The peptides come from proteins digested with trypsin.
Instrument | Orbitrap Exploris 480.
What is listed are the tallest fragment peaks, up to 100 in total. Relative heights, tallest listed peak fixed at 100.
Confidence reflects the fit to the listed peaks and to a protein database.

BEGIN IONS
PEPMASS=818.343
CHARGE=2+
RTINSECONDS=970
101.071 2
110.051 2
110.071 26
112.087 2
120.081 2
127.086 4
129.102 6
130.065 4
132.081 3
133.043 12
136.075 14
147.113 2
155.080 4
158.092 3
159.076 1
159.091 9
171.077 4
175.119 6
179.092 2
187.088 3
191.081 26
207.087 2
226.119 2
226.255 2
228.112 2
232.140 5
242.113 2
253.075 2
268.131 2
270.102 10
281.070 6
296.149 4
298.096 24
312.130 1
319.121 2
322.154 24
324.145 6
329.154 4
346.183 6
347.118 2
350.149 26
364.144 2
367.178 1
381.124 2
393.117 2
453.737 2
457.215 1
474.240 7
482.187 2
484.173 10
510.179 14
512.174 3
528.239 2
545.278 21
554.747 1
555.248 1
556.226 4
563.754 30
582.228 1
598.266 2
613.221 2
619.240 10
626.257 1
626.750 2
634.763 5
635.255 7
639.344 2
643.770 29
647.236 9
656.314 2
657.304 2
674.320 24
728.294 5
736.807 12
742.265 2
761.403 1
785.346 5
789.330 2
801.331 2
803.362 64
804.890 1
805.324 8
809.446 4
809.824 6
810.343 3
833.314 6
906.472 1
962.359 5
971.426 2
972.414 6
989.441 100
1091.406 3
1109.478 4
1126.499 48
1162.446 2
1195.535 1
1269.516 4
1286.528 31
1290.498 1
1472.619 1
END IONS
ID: YWC[+57.0215]HWEEAQNGR (almost certain)
Elemental formula: C72H94N22O21S | Calculated mass: 1634.6685 Da | Share of listed intensity explained: 83% | Bonds covered: 11 of 11 | Order not fixed by the main ion series: none
Peak assignments: 175.119 [y1+ +R]; 232.140 [y2+ +G]; 346.183 [y3+ +N]; 474.240 [y4+ +Q]; 545.278 [y5+ +A]; 674.320 [y6+ +E]; 803.362 [y7+ +E]; 989.441 [y8+ +W]; 1126.499 [y9+ +H]; 563.754 [y9++]; 1286.528 [y10+ +C[+57.0215]]; 643.770 [y10++]; 1472.619 [y11+ +W]; 736.807 [y11++]; 350.149 [b2+ +YW]; 510.179 [b3+ +C[+57.0215]]; 647.236 [b4+ +H]; 833.314 [b5+ +W]; 962.359 [b6+ +E]; 1091.406 [b7+ +E]; 1162.446 [b8+ +A]; 1290.498 [b9+ +Q]; 158.092 [y1-NH3+]; 329.154 [y3-NH3+]; 457.215 [y4-NH3+]; 656.314 [y6-H2O+]; 785.346 [y7-H2O+]; 971.426 [y8-H2O+]; 972.414 [y8-NH3+]; 1109.478 [y9-NH3+]; 554.747 [y9-H2O++]; 634.763 [y10-H2O++]; 635.255 [y10-NH3++]; 728.294 [y11-NH3++]; 322.154 [a2+]; 482.187 [a3+]; 619.240 [a4+]; 805.324 [a5+]; 809.824 [precursor-NH3++]; 270.102 [int C[+57.0215]H-CO]; 296.149 [int HW-CO]; 298.096 [int C[+57.0215]H]; 319.121 [int WC[+57.0215]-CO]; 324.145 [int HW]; 347.118 [int WC[+57.0215]]; 484.173 [int WC[+57.0215]H]; 582.228 [int HWEE]; 613.221 [int C[+57.0215]HWE]; 101.071 [imm. Q]; 110.071 [imm. H]; 112.087 [imm. R-NH3]; 133.043 [imm. C(cam)]; 136.075 [imm. Y]; 159.091 [imm. W]; 555.248 [y9-H2O++ isotope]